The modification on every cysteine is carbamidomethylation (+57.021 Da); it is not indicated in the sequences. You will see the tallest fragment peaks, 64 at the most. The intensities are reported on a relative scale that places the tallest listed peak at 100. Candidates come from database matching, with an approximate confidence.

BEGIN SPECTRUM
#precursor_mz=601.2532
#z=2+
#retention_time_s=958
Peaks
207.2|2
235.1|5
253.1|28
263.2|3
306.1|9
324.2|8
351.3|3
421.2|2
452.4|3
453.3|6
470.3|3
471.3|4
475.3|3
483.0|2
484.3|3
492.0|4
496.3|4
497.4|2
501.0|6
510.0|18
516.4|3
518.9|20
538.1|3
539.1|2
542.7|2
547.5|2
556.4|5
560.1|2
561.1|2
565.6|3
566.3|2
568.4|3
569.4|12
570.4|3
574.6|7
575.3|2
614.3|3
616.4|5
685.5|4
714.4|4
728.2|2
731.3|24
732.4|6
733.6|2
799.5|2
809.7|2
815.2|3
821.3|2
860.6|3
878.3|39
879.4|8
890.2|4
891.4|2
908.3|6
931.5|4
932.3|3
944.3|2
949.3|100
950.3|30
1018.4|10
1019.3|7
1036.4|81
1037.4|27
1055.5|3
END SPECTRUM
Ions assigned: b8 949.3 | b9 1036.4 | b7 878.3 | b8 M+1 950.3 | y2 253.1 | b9 M+1 1037.4 | b6 731.3 | b9^2 518.9 | b9-H2O 1018.4 | y3-H2O 306.1 | y3 324.2 | b7 M+1 879.4 | b6 M+1 732.4 | y4-H2O 453.3 | y2-H2O 235.1 | b5 616.4 | y4 471.3 | b8-H2O 931.5 | b4-NH3 484.3 | y7 815.2 | y9-H2O 1055.5 | y8 944.3
Top candidate: KEENDDFASF
Probability: 99%
Not ruled out: none in contention
Mods: none
Calculated mass: 1200.4935 Da
Mass error: -1.4 ppm
Matched intensity: 73%
From protein: Histidine-rich glycoprotein (HRG, P04196)
Position in protein: 166-175
Taxon: Homo sapiens

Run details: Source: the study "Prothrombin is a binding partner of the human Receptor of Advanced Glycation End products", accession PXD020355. Sample origin: Homo sapiens. Experimental condition: material: plasma; extract: pull-down eluate, SDS-PAGE gel band, trypsin and chymotrypsin in-gel digest; fraction: gel spot 14. Proteins were proteolysed with chymotrypsin. MS2 spectra: CID, acquired on LTQ Orbitrap. Low-resolution MS/MS; allow 0.5 m/z on fragment masses.